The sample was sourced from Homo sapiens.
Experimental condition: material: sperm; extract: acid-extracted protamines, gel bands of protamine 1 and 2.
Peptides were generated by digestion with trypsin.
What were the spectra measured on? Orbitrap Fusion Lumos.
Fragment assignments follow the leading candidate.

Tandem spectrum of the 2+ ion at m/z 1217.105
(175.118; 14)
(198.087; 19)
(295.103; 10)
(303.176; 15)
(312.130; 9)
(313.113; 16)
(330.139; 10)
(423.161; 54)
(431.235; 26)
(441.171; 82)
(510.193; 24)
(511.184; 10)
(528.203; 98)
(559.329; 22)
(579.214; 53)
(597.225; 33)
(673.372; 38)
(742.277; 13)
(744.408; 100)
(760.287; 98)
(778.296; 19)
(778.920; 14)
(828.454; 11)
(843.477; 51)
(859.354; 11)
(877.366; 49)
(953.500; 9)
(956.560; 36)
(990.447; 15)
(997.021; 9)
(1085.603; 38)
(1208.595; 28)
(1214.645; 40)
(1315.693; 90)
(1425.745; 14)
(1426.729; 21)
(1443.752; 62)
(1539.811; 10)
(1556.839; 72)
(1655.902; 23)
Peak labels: y(6) at 744.408 | b(8)-H2O at 760.287 | b(6) at 528.203 | y(11) at 1315.693 | b(5) at 441.171 | y(13) at 1556.839 | y(12) at 1443.752 | b(5)-H2O at 423.161 | y(7) at 843.477 | b(9) at 877.366 | y(10) at 1214.645 | y(9) at 1085.603 | y(5) at 673.372 | y(8) at 956.560 | b(7)-H2O at 597.225 | p-NH3 2+ at 1208.595 | y(3) at 431.235 | b(6)-H2O at 510.193 | y(14) at 1655.902 | y(4) at 559.329 | y(12)-NH3 at 1426.729 | a(3) at 198.087 | b(8) at 778.296 | b(4) at 313.113 | b(10) at 990.447 | y(2) at 303.176 | y(1) at 175.118 | y(13) 2+ at 778.920 | y(12)-H2O at 1425.745 | b(9)-H2O at 859.354 | y(14) 2+ at 828.454 | y(13)-NH3 at 1539.811 | b(4)-H2O at 295.103 | internal-GGSQ at 330.139 | y(16) 2+ at 953.500 | y(17) 2+ at 997.021
Assignment: [Gln->pyro-Glu]-QGGSQSSYVLQTEELVANKQQR, probability 99%
Formula: C102H165N31O38 | Explained intensity: 94% | Backbone bonds with an ion: 17 of 21 | Precursor neutral mass: 2432.195 Da